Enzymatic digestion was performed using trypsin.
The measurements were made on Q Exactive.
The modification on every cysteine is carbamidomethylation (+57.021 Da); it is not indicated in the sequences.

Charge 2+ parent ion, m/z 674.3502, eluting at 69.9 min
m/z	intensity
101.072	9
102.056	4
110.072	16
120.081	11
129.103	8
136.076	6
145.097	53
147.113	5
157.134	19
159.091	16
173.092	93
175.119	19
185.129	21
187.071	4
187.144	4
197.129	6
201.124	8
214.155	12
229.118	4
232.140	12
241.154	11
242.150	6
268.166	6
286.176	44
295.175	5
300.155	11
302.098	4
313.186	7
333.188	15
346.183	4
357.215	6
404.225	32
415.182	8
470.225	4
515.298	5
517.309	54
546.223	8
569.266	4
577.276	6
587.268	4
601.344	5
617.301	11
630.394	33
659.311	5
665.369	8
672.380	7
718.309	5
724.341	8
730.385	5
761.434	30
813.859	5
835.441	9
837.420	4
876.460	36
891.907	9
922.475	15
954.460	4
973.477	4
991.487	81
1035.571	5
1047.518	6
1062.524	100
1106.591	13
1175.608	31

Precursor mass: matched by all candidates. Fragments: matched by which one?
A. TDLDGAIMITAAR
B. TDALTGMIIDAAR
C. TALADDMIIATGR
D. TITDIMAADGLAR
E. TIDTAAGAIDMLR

The answer is C. Matches among the b and y ions: 1 for A, 1 for B, 16 for C, 1 for D and 1 for E.

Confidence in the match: confident, 99%
Ions assigned: [(145.097, "a_2"), (157.134, "internal AL-CO"), (173.092, "b_2"), (175.119, "y_1"), (185.129, "internal AL"), (187.071, "internal AD"), (232.140, "y_2"), (268.166, "b_3-H2O"), (286.176, "b_3"), (300.155, "internal LAD"), (302.098, "internal ADD"), (333.188, "y_3"), (357.215, "b_4"), (404.225, "y_4"), (415.182, "internal LADD"), (517.309, "y_5"), (587.268, "b_6"), (630.394, "y_6"), (718.309, "b_7"), (761.434, "y_7"), (876.460, "y_8"), (973.477, "y_9-H2O"), (991.487, "y_9"), (1062.524, "y_10"), (1175.608, "y_11")]